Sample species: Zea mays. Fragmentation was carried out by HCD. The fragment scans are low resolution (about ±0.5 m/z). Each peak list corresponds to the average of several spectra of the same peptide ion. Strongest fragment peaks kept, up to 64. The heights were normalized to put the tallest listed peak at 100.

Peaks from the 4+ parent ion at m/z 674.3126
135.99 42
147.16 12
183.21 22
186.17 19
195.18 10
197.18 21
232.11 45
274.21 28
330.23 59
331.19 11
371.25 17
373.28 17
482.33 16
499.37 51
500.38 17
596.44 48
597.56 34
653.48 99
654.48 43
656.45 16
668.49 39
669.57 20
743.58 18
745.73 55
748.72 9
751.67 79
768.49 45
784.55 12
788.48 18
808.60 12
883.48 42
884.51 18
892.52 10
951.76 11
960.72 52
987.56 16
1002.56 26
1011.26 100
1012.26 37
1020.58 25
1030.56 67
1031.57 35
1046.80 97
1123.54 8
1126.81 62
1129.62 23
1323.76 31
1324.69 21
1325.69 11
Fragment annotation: y1 147.16, y5 499.37, y6 596.44, y7 653.48, y8 768.49, y9 883.48, y10 1030.56, y11 1129.62, y13 1323.76, y18²⁺ 960.72, y19²⁺ 1011.26, y20²⁺ 1046.80, y21²⁺ 1126.81, y21³⁺ 751.67, b3 330.23, y2-H2O 186.17, y5-NH3 482.33, b6-H2O 656.45, y5 isotope 500.38, y7 isotope 654.48, y9 isotope 884.51, y10 isotope 1031.57, y13 isotope 1324.69
Candidates: {"TEVLC[Carbamidomethyl]ATC[Carbamidomethyl]DAHLGHVFDDGPPPTGK": "almost certain, 99%"}
Order not fixed by the main ion series: T1-V3, C8-L12, G13-H14, P21-G24